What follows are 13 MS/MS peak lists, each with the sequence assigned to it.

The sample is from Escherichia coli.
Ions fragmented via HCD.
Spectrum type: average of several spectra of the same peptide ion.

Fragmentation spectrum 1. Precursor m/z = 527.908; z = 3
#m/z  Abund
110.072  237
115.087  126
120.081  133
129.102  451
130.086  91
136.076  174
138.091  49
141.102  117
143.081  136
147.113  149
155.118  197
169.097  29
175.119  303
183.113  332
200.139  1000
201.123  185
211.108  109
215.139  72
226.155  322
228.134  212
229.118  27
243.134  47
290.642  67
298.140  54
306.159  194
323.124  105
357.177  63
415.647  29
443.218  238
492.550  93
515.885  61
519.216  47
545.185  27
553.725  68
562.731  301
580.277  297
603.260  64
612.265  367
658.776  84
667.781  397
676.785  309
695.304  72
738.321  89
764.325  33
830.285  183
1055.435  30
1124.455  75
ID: NLEVCPKCDHHMR (confidence 99%)
Intensity explained: 36%; Source protein: Acetyl-coenzyme A carboxylase carboxyl transferase subunit beta (accD, P0A9Q5)
Peaks accounted for:
imm(H): 110.072
y1: 175.119
a2: 200.139
b2-NH3: 211.108
b2: 228.134
y4++: 290.642
y2: 306.159
b3: 357.177
y3: 443.218
y4: 580.277
y5: 695.304

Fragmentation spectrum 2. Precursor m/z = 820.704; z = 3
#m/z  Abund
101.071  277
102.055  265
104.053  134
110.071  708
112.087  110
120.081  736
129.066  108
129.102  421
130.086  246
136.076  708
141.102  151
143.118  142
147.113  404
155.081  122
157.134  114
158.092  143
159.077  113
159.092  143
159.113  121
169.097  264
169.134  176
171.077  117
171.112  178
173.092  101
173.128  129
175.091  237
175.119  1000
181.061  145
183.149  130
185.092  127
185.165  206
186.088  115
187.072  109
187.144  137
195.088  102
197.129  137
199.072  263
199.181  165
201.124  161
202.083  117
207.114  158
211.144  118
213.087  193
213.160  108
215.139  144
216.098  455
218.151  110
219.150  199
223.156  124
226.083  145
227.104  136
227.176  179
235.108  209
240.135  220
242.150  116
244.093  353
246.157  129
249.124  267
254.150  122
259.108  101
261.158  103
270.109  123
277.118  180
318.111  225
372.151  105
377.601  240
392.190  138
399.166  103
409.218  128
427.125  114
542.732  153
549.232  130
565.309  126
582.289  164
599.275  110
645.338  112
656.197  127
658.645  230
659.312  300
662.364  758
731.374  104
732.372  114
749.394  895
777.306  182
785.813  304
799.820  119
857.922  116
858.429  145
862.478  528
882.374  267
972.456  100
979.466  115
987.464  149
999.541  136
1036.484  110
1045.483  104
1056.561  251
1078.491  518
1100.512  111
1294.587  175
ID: NEQDGGDLVYFQGHISPGVYAR, carrying a potassium ion in place of a proton (+37.956 Da) at an undetermined site (confidence 99%)
Source protein: Pyruvate dehydrogenase E1 component (aceE, P0AFG8)
Peaks accounted for:
imm(Q): 101.071
imm(E): 102.055
imm(H): 110.071
imm(R-NH3): 112.087
imm(F): 120.081
imm(Y): 136.076
y1-NH3: 158.092
y1: 175.119
a2: 216.098
b2-H2O: 226.083
b2: 244.093
y2: 246.157
internal PGV: 254.150
b3: 372.151
y3-NH3: 392.190
y3: 409.218
y5: 565.309
y6-NH3: 645.338
y6: 662.364
y7-NH3: 732.372
y7: 749.394
b14++: 799.820
y8: 862.478
y18++: 987.464
y9: 999.541
y10: 1056.561

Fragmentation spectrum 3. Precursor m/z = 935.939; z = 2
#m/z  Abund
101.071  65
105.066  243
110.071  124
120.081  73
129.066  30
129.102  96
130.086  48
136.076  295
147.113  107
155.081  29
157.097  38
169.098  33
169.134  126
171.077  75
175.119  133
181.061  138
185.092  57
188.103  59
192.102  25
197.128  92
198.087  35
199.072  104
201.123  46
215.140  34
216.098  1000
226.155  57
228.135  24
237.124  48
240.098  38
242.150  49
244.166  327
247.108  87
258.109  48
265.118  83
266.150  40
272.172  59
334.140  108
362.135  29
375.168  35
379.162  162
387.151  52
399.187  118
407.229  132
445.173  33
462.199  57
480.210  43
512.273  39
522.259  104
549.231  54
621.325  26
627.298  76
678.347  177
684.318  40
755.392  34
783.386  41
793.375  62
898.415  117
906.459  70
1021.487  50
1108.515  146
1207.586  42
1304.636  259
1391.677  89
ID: SQYTSPVSDLDGVDYPK (confidence 99%)
Intensity explained: 73%; Source protein: Protein/nucleic acid deglycase 1 (hchA, P31658)
Peaks accounted for:
imm(Q): 101.071
y1-H2O: 129.102
y1-NH3: 130.086
imm(Y): 136.076
y1: 147.113
internal GV: 157.097
internal PV-CO: 169.134
internal SP: 185.092
a2: 188.103
internal PV: 197.128
b2-H2O: 198.087
b2-NH3: 199.072
b2: 216.098
y2-H2O: 226.155
internal YT-CO: 237.124
y2: 244.166
internal YT-H2O: 247.108
internal YT: 265.118
b3-NH3: 362.135
b3: 379.162
internal DGVD: 387.151
internal PVSD: 399.187
y3: 407.229
b4-H2O: 462.199
b4: 480.210
internal PVSDL: 512.273
y4: 522.259
b5-H2O: 549.231
y5: 621.325
internal PVSDLD: 627.298
y6: 678.347
y7: 793.375
y8: 906.459
y9: 1021.487
y10: 1108.515
y11: 1207.586
y12: 1304.636
y13: 1391.677

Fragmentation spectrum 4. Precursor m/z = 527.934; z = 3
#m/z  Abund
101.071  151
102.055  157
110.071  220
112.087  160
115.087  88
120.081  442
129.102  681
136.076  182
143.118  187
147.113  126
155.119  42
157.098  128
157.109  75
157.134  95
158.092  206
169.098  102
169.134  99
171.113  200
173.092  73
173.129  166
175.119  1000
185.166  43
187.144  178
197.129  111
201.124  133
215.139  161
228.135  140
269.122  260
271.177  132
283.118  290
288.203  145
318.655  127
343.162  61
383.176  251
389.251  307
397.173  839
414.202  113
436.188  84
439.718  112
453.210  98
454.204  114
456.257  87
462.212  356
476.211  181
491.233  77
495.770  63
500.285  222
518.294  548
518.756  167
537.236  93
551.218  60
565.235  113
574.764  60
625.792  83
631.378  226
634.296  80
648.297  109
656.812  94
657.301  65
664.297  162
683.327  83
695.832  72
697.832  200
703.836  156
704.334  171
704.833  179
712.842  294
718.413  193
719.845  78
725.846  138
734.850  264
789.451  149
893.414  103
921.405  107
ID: LGVQEVEASIETLR + a potassium ion in place of a proton (+37.956 Da) (site open) (confidence 99%)
Source protein: Methionine synthase (metH, P13009)
Peaks accounted for:
imm(Q): 101.071
imm(E): 102.055
imm(R-NH3): 112.087
a2: 143.118
y1-H2O: 157.109
y1-NH3: 158.092
b2: 171.113
y1: 175.119
y2-NH3: 271.177
y2: 288.203
y3: 389.251
y4-H2O: 500.285
y4: 518.294
a5: 537.236
b5: 565.235
y5: 631.378
y11-NH3++: 648.297
y11++: 656.812
y12-NH3++: 697.832
y6: 718.413
y13-H2O++: 725.846
y13++: 734.850
y7: 789.451

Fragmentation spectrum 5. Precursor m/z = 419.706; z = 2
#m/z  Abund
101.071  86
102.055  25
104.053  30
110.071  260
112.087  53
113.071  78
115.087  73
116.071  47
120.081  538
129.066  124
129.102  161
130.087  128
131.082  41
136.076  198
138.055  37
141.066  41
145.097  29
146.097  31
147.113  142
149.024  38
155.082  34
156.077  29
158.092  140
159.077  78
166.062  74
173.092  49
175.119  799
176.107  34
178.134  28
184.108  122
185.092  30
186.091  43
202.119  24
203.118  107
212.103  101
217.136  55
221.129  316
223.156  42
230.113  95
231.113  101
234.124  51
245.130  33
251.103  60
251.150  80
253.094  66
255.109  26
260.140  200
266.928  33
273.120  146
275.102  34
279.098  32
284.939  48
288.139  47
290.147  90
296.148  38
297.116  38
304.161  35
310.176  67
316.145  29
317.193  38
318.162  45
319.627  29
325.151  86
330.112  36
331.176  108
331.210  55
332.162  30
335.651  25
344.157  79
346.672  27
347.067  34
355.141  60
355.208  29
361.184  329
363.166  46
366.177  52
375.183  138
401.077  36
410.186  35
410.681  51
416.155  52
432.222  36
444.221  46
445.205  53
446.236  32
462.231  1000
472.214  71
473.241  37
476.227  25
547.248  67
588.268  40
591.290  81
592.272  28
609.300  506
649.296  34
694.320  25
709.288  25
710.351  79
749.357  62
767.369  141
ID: AGTFTADR (confidence 99%)
Intensity explained: 54%; Source protein: Uncharacterized protein YkfB (ykfB, P77162)
Peaks accounted for:
a2: 101.071
imm(R-NH3): 112.087
imm(F): 120.081
b2: 129.066
internal GT-CO: 131.082
internal GT-H2O: 141.066
internal TA-CO: 145.097
internal TA-H2O: 155.082
y1-NH3: 158.092
internal GT: 159.077
internal TA: 173.092
y1: 175.119
a3: 202.119
b3-H2O: 212.103
b3: 230.113
y2-NH3: 273.120
y2: 290.147
y5-H2O++: 296.148
y3-NH3: 344.157
y6-H2O++: 346.672
y3: 361.184
y7-H2O++: 375.183
y4-H2O: 444.221
y4-NH3: 445.205
y4: 462.231
y5-H2O: 591.290
y5-NH3: 592.272
y5: 609.300
y6: 710.351
y7-H2O: 749.357
y7: 767.369

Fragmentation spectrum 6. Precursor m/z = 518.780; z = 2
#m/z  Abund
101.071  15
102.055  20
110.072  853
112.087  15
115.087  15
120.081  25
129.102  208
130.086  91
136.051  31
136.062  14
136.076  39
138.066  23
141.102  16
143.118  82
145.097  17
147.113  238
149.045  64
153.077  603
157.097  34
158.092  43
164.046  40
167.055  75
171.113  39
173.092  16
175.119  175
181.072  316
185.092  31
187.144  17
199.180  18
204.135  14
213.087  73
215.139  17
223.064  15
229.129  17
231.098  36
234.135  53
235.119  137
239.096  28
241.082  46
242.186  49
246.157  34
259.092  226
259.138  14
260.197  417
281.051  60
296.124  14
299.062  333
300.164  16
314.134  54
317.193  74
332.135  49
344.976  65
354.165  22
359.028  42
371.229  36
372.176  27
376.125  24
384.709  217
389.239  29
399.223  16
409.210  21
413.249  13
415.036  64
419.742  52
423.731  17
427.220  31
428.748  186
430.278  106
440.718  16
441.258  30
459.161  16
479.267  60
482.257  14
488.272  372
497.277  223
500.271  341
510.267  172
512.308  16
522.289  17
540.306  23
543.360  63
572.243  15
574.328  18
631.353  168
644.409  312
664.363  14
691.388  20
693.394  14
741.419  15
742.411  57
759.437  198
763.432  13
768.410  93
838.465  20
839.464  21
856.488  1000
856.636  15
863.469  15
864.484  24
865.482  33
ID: [Carbamyl]-HPDTLLAAR (confidence 99%)
Intensity explained: 49%; Source protein: Glutamine--fructose-6-phosphate aminotransferase [isomerizing] (glmS, P17169)
Peaks accounted for:
imm(H): 110.072
imm(R-NH3): 112.087
a1: 153.077
y1-NH3: 158.092
y1: 175.119
b1: 181.072
internal PD-CO: 185.092
internal TL-CO: 187.144
internal PD: 213.087
internal TL: 215.139
y2-NH3: 229.129
y2: 246.157
internal PDT-H2O: 296.124
y3-NH3: 300.164
internal PDT: 314.134
y3: 317.193
y4-NH3: 413.249
y8-H2O++: 419.742
internal PDTL: 427.220
y8++: 428.748
y4: 430.278
precursor-NH3++: 510.267
internal PDTLL: 540.306
y5: 543.360
y6: 644.409
y7-H2O: 741.419
y7-NH3: 742.411
y7: 759.437
y8-NH3: 839.464
y8: 856.488

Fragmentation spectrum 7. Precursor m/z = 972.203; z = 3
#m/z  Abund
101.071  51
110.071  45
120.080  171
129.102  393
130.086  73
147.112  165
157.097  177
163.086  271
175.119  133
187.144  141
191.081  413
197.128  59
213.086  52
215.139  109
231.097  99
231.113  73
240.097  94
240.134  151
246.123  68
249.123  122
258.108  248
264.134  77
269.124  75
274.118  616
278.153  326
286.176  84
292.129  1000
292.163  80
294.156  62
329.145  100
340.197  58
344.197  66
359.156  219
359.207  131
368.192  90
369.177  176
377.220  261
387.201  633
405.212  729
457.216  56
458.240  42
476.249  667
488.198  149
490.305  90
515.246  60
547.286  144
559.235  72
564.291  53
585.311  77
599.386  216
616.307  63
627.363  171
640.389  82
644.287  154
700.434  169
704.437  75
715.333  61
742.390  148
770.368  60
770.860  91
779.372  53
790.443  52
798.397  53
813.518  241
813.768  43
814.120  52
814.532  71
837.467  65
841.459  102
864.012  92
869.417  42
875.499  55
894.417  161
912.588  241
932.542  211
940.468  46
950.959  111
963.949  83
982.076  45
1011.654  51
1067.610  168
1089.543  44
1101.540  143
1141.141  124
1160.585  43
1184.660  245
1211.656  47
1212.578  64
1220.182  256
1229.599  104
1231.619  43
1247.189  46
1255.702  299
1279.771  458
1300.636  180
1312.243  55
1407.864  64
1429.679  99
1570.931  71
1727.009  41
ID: [Carbamyl]-FTIAASFGNVHGVYKPGNVVLTPTILR (confidence 99%)
Intensity explained: 67%; Source protein: Fructose-bisphosphate aldolase class 2 (fbaA, P0AB71)
Peaks accounted for:
imm(H): 110.071
imm(F): 120.080
internal GV-CO: 129.102
internal GV: 157.097
a1: 163.086
y1: 175.119
internal TI-CO: 187.144
b1: 191.081
internal TI-H2O: 197.128
internal TI: 215.139
a2: 264.134
internal PGN: 269.124
b2-H2O: 274.118
internal TIA: 286.176
b2: 292.129
internal YK: 292.163
internal VHG: 294.156
internal PGNV: 368.192
a3: 377.220
b3-H2O: 387.201
b3: 405.212
internal HGVY: 457.216
b4-H2O: 458.240
b4: 476.249
b5: 547.286
y5: 599.386
b6-H2O: 616.307
y12++: 640.389
y6: 700.434
y13++: 704.437
y7: 813.518
y7 iso1: 814.532
y24+++: 837.467
y16++: 864.012
y8: 912.588
y17++: 932.542
y18++: 982.076
y9: 1011.654
y20++: 1067.610
y21++: 1141.141
y22++: 1184.660
y23-NH3++: 1211.656
y23++: 1220.182
y24-NH3++: 1247.189
y24++: 1255.702
y12: 1279.771
y25++: 1312.243
y13: 1407.864
y14: 1570.931
y16: 1727.009

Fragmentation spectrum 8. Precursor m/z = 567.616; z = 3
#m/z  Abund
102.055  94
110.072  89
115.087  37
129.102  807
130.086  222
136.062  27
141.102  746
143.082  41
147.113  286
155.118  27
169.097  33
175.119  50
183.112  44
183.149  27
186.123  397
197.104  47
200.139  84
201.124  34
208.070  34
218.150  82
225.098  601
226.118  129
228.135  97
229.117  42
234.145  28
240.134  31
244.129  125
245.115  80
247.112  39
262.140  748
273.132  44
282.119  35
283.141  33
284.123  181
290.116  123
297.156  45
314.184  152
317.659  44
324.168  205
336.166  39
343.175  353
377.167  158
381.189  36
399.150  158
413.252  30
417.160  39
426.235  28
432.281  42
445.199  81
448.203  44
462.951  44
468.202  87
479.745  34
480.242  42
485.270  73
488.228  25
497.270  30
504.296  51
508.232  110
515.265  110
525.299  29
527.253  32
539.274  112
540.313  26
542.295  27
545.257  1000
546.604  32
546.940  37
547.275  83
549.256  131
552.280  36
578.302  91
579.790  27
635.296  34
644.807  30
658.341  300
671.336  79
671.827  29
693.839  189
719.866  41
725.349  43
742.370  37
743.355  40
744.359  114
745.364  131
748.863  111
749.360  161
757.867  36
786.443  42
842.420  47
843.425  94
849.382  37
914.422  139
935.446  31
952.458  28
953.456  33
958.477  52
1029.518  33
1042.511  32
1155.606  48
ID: KQVEEAGDK[Carboxymethyl]LPADDK (confidence 99%)
Intensity explained: 43%; Source protein: Chaperone protein DnaK (dnaK, P0A6Y8)
Peaks accounted for:
imm(E): 102.055
y1-H2O: 129.102
y1-NH3: 130.086
y1: 147.113
b2-NH3: 240.134
y2-H2O: 244.129
y2-NH3: 245.115
y2: 262.140
y5++: 273.132
internal PAD: 284.123
b6++: 343.175
y3: 377.167
internal PADD: 399.150
y4: 448.203
y8++: 480.242
b4: 485.270
y5: 545.257
y6: 658.341
b7-NH3: 725.349
b7: 742.370

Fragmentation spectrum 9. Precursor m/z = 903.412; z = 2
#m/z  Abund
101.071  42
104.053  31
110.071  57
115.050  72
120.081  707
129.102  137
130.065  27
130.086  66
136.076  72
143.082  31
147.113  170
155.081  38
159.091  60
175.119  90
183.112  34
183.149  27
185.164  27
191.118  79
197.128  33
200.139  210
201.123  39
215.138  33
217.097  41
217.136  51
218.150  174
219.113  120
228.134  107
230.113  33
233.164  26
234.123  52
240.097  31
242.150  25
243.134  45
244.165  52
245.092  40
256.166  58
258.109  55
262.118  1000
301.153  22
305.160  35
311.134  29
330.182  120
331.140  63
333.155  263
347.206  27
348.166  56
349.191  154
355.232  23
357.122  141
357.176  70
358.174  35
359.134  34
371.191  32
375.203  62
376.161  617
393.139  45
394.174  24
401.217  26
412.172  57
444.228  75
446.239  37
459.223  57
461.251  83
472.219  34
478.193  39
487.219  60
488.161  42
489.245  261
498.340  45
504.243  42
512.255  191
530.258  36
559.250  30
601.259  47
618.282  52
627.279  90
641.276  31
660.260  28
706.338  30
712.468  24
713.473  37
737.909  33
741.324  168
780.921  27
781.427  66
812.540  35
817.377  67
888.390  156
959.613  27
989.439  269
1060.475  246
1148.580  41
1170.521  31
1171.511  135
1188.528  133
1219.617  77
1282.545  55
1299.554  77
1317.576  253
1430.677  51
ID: [Carbamyl]-AFNIEQATFNDYMAK (confidence 99%)
Intensity explained: 71%; Source protein: Uronate isomerase (uxaC, P0A8G3)
Peaks accounted for:
imm(Q): 101.071
imm(M): 104.053
b1: 115.050
imm(F): 120.081
y1-H2O: 129.102
y1-NH3: 130.086
imm(Y): 136.076
y1: 147.113
y2-H2O: 200.139
y2-NH3: 201.123
internal IE-CO: 215.138
y2: 218.150
internal NI: 228.134
internal EQ-CO: 230.113
a2: 234.123
internal EQ-H2O: 240.097
internal IE: 243.134
internal EQ: 258.109
b2: 262.118
internal QAT: 301.153
a3: 348.166
y3: 349.191
internal NIE: 357.176
internal NIE iso1: 358.174
b3-NH3: 359.134
internal IEQ: 371.191
internal FNI: 375.203
b3: 376.161
internal NDY: 393.139
a4: 461.251
b4-NH3: 472.219
internal TFND: 478.193
b4: 489.245
internal FNIE: 504.243
y4: 512.255
b5-NH3: 601.259
b5: 618.282
y5: 627.279
y6: 741.324
b7: 817.377
y7: 888.390
y8: 989.439
y9: 1060.475
y10-H2O: 1170.521
y10-NH3: 1171.511
y10: 1188.528
y11-H2O: 1299.554
y11: 1317.576

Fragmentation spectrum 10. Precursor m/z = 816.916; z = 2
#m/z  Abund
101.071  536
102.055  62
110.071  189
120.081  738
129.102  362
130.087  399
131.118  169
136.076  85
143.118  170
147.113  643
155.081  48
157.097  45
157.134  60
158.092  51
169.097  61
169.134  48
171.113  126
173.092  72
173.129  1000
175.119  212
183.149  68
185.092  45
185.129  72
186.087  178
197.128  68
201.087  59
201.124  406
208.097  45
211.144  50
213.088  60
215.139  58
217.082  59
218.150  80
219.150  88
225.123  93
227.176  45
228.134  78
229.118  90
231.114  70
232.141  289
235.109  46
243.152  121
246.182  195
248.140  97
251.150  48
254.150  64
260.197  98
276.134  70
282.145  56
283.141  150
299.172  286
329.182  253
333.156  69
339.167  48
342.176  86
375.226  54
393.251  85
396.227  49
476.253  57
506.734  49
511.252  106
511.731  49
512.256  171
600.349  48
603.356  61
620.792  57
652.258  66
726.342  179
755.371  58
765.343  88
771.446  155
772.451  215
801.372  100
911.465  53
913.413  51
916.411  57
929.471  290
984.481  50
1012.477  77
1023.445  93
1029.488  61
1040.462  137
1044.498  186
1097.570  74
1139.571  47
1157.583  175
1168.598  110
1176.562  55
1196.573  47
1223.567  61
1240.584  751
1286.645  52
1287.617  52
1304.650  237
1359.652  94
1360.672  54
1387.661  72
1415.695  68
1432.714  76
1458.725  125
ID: SLQFLDGTQLDFVK with a sodium ion in place of a proton (+21.982 Da); the site is not settled (confidence 99%)
Source protein: Iron-binding protein IscA (iscA, P0AAC8)
Peaks accounted for:
imm(Q): 101.071
imm(F): 120.081
y1-H2O: 129.102
y1-NH3: 130.087
y1: 147.113
a2: 173.129
b2: 201.124
internal LD: 229.118
y2: 246.182
internal QF-CO: 248.140
internal QF: 276.134
b3: 329.182
y3: 393.251
b4: 476.253
y5-H2O: 603.356
b6: 726.342
a9: 984.481
b9: 1012.477
y9: 1044.498
y10-H2O: 1139.571
y10: 1157.583
b11-NH3: 1223.567
b11: 1240.584
y11-H2O: 1286.645
y11-NH3: 1287.617
y11: 1304.650
a12: 1359.652
a12 iso1: 1360.672
b12: 1387.661
y12-NH3: 1415.695
y12: 1432.714

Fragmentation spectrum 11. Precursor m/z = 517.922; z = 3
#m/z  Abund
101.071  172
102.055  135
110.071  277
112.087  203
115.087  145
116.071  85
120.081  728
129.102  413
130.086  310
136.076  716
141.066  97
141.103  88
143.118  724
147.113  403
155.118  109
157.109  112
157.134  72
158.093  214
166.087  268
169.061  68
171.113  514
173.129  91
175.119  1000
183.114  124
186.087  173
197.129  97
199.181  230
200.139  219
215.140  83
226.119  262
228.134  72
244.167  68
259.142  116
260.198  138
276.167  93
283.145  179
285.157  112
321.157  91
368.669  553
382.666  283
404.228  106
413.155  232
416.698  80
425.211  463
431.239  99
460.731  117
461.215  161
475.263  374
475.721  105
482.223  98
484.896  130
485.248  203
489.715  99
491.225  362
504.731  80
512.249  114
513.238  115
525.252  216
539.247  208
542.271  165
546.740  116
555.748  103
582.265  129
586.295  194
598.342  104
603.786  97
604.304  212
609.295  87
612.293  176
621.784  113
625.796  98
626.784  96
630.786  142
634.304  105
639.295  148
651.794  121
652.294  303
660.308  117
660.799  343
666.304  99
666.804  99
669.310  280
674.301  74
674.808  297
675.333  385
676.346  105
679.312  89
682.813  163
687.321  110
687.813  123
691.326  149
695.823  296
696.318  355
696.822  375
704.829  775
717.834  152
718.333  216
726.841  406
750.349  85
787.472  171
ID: VANLEAQLAEAQTR with a potassium ion in place of a proton (+37.956 Da) (unlocalised) (confidence 99%)
Source protein: Protein GrpE (grpE, P09372)
Peaks accounted for:
imm(Q): 101.071
imm(E): 102.055
imm(R-NH3): 112.087
a2: 143.118
y1-H2O: 157.109
y1-NH3: 158.093
b2: 171.113
y1: 175.119
y2-NH3: 259.142
y2: 276.167
b3: 285.157
y3: 404.228
y12+++: 461.215
y4: 475.263
y13+++: 484.896
precursor-NH3+++: 512.249
y5-H2O: 586.295
y5: 604.304
y11-NH3++: 625.796
y11++: 634.304
y6: 675.333
y6 iso1: 676.346
y12-NH3++: 682.813
y12++: 691.326
y13-H2O++: 717.834
y13-NH3++: 718.333
y13++: 726.841

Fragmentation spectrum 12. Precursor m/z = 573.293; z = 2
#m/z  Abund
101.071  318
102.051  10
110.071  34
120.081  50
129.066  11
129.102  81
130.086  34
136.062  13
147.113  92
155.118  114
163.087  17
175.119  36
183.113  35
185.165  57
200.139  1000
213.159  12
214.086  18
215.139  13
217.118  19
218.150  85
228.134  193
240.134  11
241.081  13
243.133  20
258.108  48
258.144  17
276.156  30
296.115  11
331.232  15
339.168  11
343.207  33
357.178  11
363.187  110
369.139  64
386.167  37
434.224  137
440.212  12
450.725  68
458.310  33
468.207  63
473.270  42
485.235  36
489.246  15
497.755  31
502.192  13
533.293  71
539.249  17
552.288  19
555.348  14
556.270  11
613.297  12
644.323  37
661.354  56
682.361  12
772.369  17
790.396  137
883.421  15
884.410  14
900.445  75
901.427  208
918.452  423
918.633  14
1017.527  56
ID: [Carbamidomethyl]-AVQEQVASEK (confidence 99%)
Intensity explained: 78%; Source protein: Phosphoenolpyruvate-protein phosphotransferase (ptsI, P08839)
Peaks accounted for:
a1: 101.071
b1: 129.066
y1-H2O: 129.102
y1-NH3: 130.086
y1: 147.113
a2: 200.139
b2: 228.134
internal QE: 258.108
y2-H2O: 258.144
y2: 276.156
b3-NH3: 339.168
internal VQE: 357.178
y3: 363.187
internal QEQ: 386.167
y4: 434.224
y8-H2O++: 450.725
b4-NH3: 468.207
b4: 485.235
y5: 533.293
b5: 613.297
y6-NH3: 644.323
y6: 661.354
y7: 790.396
y8-H2O: 900.445
y8-NH3: 901.427
y8: 918.452
y9: 1017.527

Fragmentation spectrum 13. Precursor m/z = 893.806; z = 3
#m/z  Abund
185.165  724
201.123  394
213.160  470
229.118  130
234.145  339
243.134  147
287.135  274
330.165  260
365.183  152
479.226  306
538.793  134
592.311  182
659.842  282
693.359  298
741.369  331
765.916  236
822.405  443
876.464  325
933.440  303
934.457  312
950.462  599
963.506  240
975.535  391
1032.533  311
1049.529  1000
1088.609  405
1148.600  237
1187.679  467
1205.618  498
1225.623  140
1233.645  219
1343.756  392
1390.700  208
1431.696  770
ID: VLPITIHGDAAVTGQ[Deamidated]GVVQETLNMSK (confidence 99%)
Intensity explained: 61%; Source protein: 2-oxoglutarate dehydrogenase E1 component (sucA, P0AFG3)
Peaks accounted for:
a2: 185.165
internal VT: 201.123
b2: 213.160
y2: 234.145
y3: 365.183
y4: 479.226
y5: 592.311
y6: 693.359
y7: 822.405
y8-NH3: 933.440
y8-NH3 iso1: 934.457
y8: 950.462
y9: 1049.529
b11: 1088.609
y10: 1148.600
b12: 1187.679
y11: 1205.618
y24-NH3++: 1225.623